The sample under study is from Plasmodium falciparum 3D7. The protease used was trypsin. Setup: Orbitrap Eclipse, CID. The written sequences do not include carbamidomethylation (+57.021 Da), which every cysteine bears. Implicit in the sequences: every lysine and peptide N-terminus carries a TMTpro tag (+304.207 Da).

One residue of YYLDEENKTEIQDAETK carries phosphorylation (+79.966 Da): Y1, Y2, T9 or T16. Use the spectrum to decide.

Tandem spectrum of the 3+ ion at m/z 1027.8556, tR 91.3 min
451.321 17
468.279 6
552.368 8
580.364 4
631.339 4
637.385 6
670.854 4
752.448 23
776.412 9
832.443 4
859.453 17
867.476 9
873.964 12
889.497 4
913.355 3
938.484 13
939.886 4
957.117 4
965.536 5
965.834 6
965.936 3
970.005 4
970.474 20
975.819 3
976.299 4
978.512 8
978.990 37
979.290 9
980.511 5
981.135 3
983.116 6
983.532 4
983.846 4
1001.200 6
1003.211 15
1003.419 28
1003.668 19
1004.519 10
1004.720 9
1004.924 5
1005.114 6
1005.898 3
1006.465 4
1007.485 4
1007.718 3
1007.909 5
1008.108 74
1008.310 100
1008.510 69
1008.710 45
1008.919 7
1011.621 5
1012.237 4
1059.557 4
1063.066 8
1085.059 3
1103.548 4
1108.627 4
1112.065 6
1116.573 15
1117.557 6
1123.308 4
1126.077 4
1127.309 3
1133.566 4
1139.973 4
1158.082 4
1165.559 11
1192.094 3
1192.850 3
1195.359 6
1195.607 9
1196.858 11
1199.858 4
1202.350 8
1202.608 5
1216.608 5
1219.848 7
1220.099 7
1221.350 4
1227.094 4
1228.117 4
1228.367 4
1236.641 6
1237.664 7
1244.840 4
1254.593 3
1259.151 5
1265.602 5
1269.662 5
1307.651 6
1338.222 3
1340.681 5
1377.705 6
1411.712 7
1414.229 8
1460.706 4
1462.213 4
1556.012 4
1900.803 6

Site assignment: T9 (YYLDEENKT(+79.97)EIQDAETK). Modification at T9 explains b2 at 631.339, b4 at 859.453 and y13++ at 1112.065; modification at Y2 does not. Ion(s) y4 at 752.448, y5 at 867.476 and b13++ at 1165.559: match for T9, no match for T16. Ion(s) b1 at 468.279, b4 at 859.453 and y13++ at 1112.065: match for T9, no match for Y1.

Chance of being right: 0.99
Peak assignments:
y1	451.32
b1	468.28
y2	552.37
b2	631.34
y4	752.45
b8++	832.44
b4	859.45
y5	867.48
b9-H3PO4++	873.96
b10-H3PO4++	938.48
y6-NH3	978.51
y13-H3PO4++	1063.07
y13-NH3++	1103.55
y7	1108.63
y13++	1112.07
b13-H3PO4++	1116.57
b13++	1165.56
b15-H3PO4++	1216.61
y8	1237.66
b15++	1265.60
y16++	1307.65